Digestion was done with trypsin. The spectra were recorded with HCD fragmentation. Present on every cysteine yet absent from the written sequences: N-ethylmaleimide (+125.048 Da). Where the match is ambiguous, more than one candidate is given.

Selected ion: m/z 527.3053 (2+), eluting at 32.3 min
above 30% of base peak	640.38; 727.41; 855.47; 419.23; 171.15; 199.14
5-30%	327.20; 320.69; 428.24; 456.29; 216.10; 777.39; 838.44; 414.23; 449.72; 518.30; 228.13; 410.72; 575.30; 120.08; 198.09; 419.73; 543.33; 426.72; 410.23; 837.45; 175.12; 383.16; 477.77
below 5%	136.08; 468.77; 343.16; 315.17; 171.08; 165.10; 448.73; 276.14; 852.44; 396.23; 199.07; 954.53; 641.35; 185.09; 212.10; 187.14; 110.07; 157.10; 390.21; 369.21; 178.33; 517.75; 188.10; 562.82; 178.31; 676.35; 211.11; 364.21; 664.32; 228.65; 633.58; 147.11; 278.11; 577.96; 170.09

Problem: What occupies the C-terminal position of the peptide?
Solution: The residue is arginine (R).

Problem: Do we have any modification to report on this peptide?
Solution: No, there is none to report.

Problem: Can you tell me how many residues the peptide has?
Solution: Its length is 10 residues.

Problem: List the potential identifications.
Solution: {"VVQSPSPALR": "99%"}

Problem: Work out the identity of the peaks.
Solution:
157.10,int(SP-28)
171.15,a2
175.12,y1
185.09,int(SP)
188.10,int(QS-28)
198.09,int(QS-18)
199.14,b2
216.10,int(QS)
228.13,int(VQ)
315.17,int(VQS)
320.69,y6(2+)
327.20,b3
364.21,y7(2+)
369.21,int(SPAL)
396.23,b4-18
414.23,b4
419.23,y8-18(2+)
419.73,y8-17(2+)
428.24,y8(2+)
456.29,y4
468.77,y9-18(2+)
477.77,y9(2+)
518.30,p-18(2+)
543.33,y5
640.38,y6
727.41,y7
837.45,y8-18
838.44,y8-17
855.47,y8
954.53,y9

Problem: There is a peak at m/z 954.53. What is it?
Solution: It is y9 at m/z 954.53: the last 9 residues (VQSPSPALR), charge 1+.

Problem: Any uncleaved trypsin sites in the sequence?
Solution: No, none.

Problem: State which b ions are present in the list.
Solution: b2, b3 and b4.